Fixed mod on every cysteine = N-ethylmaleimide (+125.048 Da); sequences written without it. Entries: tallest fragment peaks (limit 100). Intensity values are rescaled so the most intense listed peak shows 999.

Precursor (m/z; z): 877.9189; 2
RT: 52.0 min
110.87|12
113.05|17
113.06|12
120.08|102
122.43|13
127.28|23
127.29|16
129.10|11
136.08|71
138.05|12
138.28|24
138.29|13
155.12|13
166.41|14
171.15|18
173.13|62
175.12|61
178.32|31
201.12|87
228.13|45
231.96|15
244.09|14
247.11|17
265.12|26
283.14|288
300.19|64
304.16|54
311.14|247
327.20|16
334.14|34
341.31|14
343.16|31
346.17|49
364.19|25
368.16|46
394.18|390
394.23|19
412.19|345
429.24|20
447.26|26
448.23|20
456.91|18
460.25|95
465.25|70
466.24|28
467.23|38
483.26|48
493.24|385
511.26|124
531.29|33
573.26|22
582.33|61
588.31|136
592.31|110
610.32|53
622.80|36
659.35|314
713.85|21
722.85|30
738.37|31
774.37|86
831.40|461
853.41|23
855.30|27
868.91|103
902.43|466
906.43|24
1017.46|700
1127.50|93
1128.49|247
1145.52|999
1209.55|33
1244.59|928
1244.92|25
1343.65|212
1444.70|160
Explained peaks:
175.12,y1+
304.16,y2+
460.25,y4+
531.29,y5+
588.31,y6+
659.35,y7+
774.37,y8+
831.40,y9+
902.43,y10+
1017.46,y11+
1145.52,y12+
573.26,y12++
1244.59,y13+
622.80,y13++
1343.65,y14+
1444.70,y15+
722.85,y15++
311.14,b2+
412.19,b3+
511.26,b4+
610.32,b5+
853.41,b7+
1127.50,y12-H2O+
1128.49,y12-NH3+
713.85,y15-H2O++
394.18,b3-H2O+
493.24,b4-H2O+
592.31,b5-H2O+
906.43,b8-H2O+
283.14,a2+
483.26,a4+
582.33,a5+
868.91,parent-H2O++
173.13,int TV-CO
201.12,int TV
228.13,int VQ
244.09,int QD
247.11,int YT-H2O
265.12,int YT
300.19,int TVV
327.20,int VVQ
343.16,int VQD
346.17,int YTV-H2O
364.19,int YTV
120.08,imm. F
136.08,imm. Y
Rank 1: FYTVVQDAGDAGAGVER, confident
Calculated monoisotopic mass: 1753.8271 Da | Error: -2.2 ppm | Intensity explained: 92% | Cleavages seen: 14 of 16 | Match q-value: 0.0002 | Taxon: Rhodotorula toruloides | Measured neutral mass: 1753.823 Da

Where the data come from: Species in the dataset: Yarrowia lipolytica and Rhodotorula toruloides. Sample details: strain: IFO0880; material: cells; method: label-free data-dependent acquisition, Orbitrap Fusion Lumos. Peptides were produced with trypsin as the protease. Fragmentation technique: HCD.